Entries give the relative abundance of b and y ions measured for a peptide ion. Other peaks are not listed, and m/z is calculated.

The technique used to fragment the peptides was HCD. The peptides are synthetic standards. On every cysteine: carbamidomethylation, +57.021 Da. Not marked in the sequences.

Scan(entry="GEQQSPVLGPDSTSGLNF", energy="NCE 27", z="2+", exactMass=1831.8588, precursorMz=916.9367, peaks=[(166.086, 4, "y1"), (187.071, 6, "b2"), (280.129, 33, "y2"), (315.130, 12, "b3"), (443.188, 14, "b4"), (530.221, 42, "b5"), (537.267, 7, "y5"), (627.273, 2, "b6"), (638.314, 5, "y6"), (725.346, 4, "y7"), (726.342, 33, "b7"), (839.426, 71, "b8"), (896.447, 15, "b9"), (937.426, 29, "y9"), (994.448, 100, "y10"), (1107.532, 41, "y11"), (1108.527, 19, "b11"), (1195.559, 2, "b12"), (1206.600, 1, "y12"), (1296.607, 4, "b13"), (1303.653, 31, "y13"), (1390.685, 8, "y14"), (1440.660, 4, "b15"), (1553.744, 5, "b16")])

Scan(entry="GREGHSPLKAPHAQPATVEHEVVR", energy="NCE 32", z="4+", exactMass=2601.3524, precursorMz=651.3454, peaks=[(175.119, 21, "y1"), (269.130, 17, "b5^2+"), (274.187, 5, "y2"), (312.646, 41, "b6^2+"), (320.182, 47, "y5^2+"), (343.172, 4, "b3"), (361.172, 15, "b7^2+"), (373.256, 17, "y3"), (384.704, 7, "y6^2+"), (417.714, 25, "b8^2+"), (423.227, 10, "b12^3+"), (446.906, 12, "b13^3+"), (481.762, 25, "b9^2+"), (484.762, 12, "y8^2+"), (489.592, 88, "b14^3+"), (491.592, 16, "y13^3+"), (502.298, 45, "y4"), (517.281, 59, "b10^2+"), (520.280, 5, "y9^2+"), (521.943, 10, "b15^3+"), (523.943, 42, "y14^3+"), (537.253, 28, "b5"), (545.622, 30, "b16^3+"), (547.622, 12, "y15^3+"), (565.807, 9, "b11^2+"), (568.807, 96, "y10^2+"), (579.304, 14, "b17^3+"), (624.285, 58, "b6"), (634.336, 39, "b12^2+"), (639.357, 67, "y5"), (655.341, 8, "b19^3+"), (660.366, 13, "y18^3+"), (668.354, 9, "y12^2+"), (669.855, 38, "b13^2+"), (689.376, 7, "y19^3+"), (701.028, 8, "b20^3+"), (733.884, 68, "b14^2+"), (736.884, 37, "y13^2+"), (744.042, 12, "b21^3+"), (768.400, 60, "y6"), (785.410, 71, "y14^2+"), (817.929, 14, "b16^2+"), (820.929, 18, "y15^2+"), (834.422, 22, "b8"), (867.468, 30, "y7"), (868.453, 28, "b17^2+"), (884.976, 20, "y16^2+"), (917.987, 16, "b18^2+"), (962.517, 21, "b9"), (968.516, 52, "y8"), (982.508, 35, "b19^2+"), (990.045, 11, "y18^2+"), (1033.554, 32, "b10"), (1033.561, 32, "y19^2+"), (1039.553, 14, "y9"), (1136.606, 100, "y10"), (1264.664, 8, "y11"), (1335.702, 8, "y12")])

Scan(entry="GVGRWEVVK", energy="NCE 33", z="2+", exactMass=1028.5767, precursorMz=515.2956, peaks=[(147.113, 61, "y1"), (157.097, 5, "b2"), (246.181, 29, "y2"), (343.174, 6, "b6^2+"), (345.250, 5, "y3"), (370.220, 8, "b4"), (392.709, 6, "b7^2+"), (437.251, 2, "y7^2+"), (442.243, 1, "b8^2+"), (474.292, 2, "y4"), (486.785, 1, "y8^2+"), (556.299, 4, "b5"), (660.372, 2, "y5"), (685.342, 89, "b6"), (784.410, 100, "b7"), (873.494, 9, "y7"), (883.478, 42, "b8")])

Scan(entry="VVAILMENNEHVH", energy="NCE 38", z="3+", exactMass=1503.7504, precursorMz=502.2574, peaks=[(156.077, 100, "y1"), (199.144, 52, "b2"), (255.145, 11, "y2"), (270.181, 20, "b3"), (375.170, 2, "y6^2+"), (383.265, 3, "b4"), (392.204, 17, "y3"), (439.691, 2, "y7^2+"), (505.211, 8, "y8^2+"), (521.247, 5, "y4"), (561.753, 2, "y9^2+"), (635.290, 6, "y5"), (749.333, 13, "y6"), (878.375, 18, "y7"), (1009.416, 16, "y8"), (1122.500, 8, "y9")])

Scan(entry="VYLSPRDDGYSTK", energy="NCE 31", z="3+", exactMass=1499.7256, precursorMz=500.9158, peaks=[(147.113, 32, "y1"), (248.160, 8, "y2"), (263.139, 13, "b2"), (335.193, 5, "y3"), (519.746, 11, "y9^2+"), (555.277, 6, "y5"), (563.262, 30, "y10^2+"), (619.804, 100, "y11^2+"), (701.336, 62, "y12^2+"), (1038.485, 3, "y9"), (1125.517, 3, "y10")])

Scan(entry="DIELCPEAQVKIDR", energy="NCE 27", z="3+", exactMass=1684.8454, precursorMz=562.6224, peaks=[(175.119, 5, "y1"), (229.118, 31, "b2"), (266.166, 1, "y4^2+"), (290.146, 2, "y2"), (315.700, 1, "y5^2+"), (358.161, 24, "b3"), (379.730, 1, "y6^2+"), (403.230, 3, "y3"), (415.248, 4, "y7^2+"), (471.245, 6, "b4"), (479.769, 3, "y8^2+"), (528.296, 100, "y9^2+"), (531.325, 4, "y4"), (608.311, 75, "y10^2+"), (630.393, 3, "y5"), (631.276, 1, "b5"), (664.853, 28, "y11^2+"), (729.375, 44, "y12^2+"), (758.452, 3, "y6"), (829.489, 4, "y7"), (958.532, 2, "y8"), (1055.584, 18, "y9"), (1215.615, 1, "y10"), (1283.630, 1, "b11")])

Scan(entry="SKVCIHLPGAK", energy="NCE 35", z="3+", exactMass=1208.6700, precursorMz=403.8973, peaks=[(147.113, 22, "y1"), (186.616, 5, "y4^2+"), (216.134, 13, "b2"), (218.150, 12, "y2"), (275.171, 17, "y3"), (311.687, 10, "y6^2+"), (315.203, 4, "b3"), (363.192, 14, "b6^2+"), (368.229, 4, "y7^2+"), (372.224, 100, "y4"), (419.734, 3, "b7^2+"), (448.245, 23, "y8^2+"), (475.233, 4, "b4"), (485.308, 22, "y5"), (496.771, 3, "b9^2+"), (497.779, 19, "y9^2+"), (561.826, 2, "y10^2+"), (588.317, 7, "b5"), (622.367, 16, "y6"), (725.376, 15, "b6"), (735.451, 10, "y7"), (838.460, 5, "b7"), (895.482, 5, "y8")])

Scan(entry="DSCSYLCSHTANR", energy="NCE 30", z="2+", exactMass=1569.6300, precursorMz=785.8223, peaks=[(175.119, 11, "y1"), (203.066, 11, "b2"), (289.162, 14, "y2"), (343.172, 1, "y6^2+"), (360.199, 22, "y3"), (363.097, 15, "b3"), (423.188, 6, "y7^2+"), (450.129, 14, "b4"), (479.730, 7, "y8^2+"), (561.261, 12, "y9^2+"), (598.306, 28, "y5"), (604.777, 18, "y10^2+"), (613.192, 8, "b5"), (684.793, 30, "y11^2+"), (685.338, 58, "y6"), (726.276, 9, "b6"), (728.309, 23, "y12^2+"), (845.368, 100, "y7"), (886.307, 1, "b7"), (958.452, 80, "y8"), (1110.398, 4, "b9"), (1121.516, 34, "y9"), (1208.548, 35, "y10"), (1211.446, 5, "b10"), (1368.578, 4, "y11"), (1396.526, 2, "b12")])

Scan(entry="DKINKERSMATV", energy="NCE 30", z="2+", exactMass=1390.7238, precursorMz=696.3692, peaks=[(118.086, 4, "y1"), (219.134, 26, "y2"), (244.129, 53, "b2"), (290.171, 4, "y3"), (357.213, 38, "b3"), (461.245, 2, "y8^2+"), (471.256, 10, "b4"), (486.267, 2, "b8^2+"), (518.266, 9, "y9^2+"), (551.787, 30, "b9^2+"), (574.808, 28, "y10^2+"), (587.306, 85, "b10^2+"), (599.351, 10, "b5"), (637.830, 100, "b11^2+"), (638.856, 77, "y11^2+"), (664.345, 48, "y6"), (728.394, 5, "b6"), (793.387, 33, "y7"), (884.495, 4, "b7"), (921.482, 28, "y8"), (971.527, 2, "b8"), (1035.525, 82, "y9"), (1102.567, 7, "b9"), (1148.609, 42, "y10"), (1173.604, 14, "b10")])